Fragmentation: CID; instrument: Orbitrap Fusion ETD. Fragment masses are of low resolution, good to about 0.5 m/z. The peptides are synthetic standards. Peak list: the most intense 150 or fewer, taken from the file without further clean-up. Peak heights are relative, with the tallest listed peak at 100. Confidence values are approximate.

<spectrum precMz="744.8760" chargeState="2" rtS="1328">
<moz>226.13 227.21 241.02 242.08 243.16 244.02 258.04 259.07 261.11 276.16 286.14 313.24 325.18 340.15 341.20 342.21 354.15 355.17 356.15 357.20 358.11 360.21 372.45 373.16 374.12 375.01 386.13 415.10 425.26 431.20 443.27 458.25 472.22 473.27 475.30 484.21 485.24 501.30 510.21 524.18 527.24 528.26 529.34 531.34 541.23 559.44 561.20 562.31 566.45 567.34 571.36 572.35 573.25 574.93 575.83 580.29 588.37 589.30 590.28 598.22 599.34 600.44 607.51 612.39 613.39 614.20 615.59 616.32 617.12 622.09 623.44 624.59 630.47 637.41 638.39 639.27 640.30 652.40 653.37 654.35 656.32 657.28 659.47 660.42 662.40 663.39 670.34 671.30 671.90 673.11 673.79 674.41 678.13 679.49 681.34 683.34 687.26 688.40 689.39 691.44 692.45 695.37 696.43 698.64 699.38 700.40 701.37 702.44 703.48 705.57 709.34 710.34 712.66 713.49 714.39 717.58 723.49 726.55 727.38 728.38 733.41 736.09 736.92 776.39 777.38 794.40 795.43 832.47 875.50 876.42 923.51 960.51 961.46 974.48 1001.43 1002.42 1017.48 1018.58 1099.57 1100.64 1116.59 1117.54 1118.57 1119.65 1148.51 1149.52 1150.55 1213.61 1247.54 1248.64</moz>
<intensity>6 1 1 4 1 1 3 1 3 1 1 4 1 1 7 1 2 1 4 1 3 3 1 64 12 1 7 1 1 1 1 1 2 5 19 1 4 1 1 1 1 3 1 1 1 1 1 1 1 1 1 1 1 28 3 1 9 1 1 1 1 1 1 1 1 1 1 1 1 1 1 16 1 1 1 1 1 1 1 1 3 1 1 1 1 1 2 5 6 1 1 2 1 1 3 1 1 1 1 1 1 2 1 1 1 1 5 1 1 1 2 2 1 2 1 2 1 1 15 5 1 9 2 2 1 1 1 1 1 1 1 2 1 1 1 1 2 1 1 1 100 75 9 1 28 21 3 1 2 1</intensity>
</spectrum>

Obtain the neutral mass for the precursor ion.
1487.737 Da, from (m/z − 1.00728) × 2.

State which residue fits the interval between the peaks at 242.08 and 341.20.
The peaks are 99.12 apart, matching valine (V) with residue mass 99.07.

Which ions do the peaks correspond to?
m/z 373.16: y3
m/z 1148.51: y10
m/z 574.93: y10^2
m/z 624.59: y11^2
m/z 709.34: y13^2
m/z 242.08: b3
m/z 341.20: b4
m/z 1116.59: b11
m/z 671.30: b13^2
m/z 258.04: y2-H2O
m/z 356.15: y3-NH3
m/z 776.39: y7-H2O
m/z 313.24: a4
m/z 736.09: p-H2O^2
m/z 357.20: y3-NH3 M+1
m/z 374.12: y3 M+1
m/z 777.38: y7-H2O M+1
m/z 1117.54: b11 M+1
m/z 1149.52: y10 M+1

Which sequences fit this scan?
AAVVPQEHQGVPQE
Estimated probability: 0.99
Lower-ranked matches: nothing close